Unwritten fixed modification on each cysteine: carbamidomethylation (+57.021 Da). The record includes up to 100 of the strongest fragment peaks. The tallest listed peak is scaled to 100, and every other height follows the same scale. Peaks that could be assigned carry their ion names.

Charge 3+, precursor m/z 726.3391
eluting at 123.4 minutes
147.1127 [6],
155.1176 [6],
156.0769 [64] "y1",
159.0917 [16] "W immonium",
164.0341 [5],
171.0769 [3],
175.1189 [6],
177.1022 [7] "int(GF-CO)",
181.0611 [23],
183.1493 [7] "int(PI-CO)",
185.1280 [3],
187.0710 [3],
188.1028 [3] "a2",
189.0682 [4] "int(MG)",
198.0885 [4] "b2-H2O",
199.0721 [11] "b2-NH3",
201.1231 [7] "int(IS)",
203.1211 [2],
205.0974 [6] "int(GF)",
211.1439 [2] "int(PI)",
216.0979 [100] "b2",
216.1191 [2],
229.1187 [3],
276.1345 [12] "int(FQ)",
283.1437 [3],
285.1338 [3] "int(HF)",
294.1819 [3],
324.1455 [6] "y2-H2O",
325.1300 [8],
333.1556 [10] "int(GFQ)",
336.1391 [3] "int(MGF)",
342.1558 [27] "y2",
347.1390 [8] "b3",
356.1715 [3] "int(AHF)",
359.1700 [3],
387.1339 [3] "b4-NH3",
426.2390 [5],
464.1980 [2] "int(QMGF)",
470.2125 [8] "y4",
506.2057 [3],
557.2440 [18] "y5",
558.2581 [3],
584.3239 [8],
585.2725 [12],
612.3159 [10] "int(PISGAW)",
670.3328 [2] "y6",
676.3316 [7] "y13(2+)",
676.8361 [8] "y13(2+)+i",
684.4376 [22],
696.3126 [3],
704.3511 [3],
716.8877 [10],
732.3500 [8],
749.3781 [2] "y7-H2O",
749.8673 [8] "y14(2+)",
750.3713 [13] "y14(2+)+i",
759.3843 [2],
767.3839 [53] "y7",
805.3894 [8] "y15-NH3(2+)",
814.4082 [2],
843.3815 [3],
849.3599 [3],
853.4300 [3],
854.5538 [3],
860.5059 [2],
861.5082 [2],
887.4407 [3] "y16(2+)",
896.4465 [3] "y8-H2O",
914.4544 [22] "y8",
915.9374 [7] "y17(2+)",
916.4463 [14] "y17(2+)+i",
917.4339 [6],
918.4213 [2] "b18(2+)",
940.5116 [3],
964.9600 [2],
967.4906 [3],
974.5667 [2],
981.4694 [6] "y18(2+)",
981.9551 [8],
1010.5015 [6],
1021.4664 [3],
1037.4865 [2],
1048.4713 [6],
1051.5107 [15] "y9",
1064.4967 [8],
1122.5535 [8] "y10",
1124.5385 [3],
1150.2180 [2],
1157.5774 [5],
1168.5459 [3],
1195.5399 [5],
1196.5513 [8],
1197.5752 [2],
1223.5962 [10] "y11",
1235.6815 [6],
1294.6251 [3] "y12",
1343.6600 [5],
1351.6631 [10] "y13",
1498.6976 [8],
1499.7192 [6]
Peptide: SQMGFQFGATAHFPISGAWH (99%)
Explained intensity: 67%
Bonds covered: 16 of 19
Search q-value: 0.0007
Taxon: Bdellovibrio bacteriovorus
Precursor neutral mass: 2175.995 Da

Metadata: Conditions of this sample: organism: Bdellovibrio bacteriovorus; material: cells; extract: whole cell extract; method: Q Exactive, HCD, 120 min gradient. enzyme=trypsin. Fragmentation mode: HCD.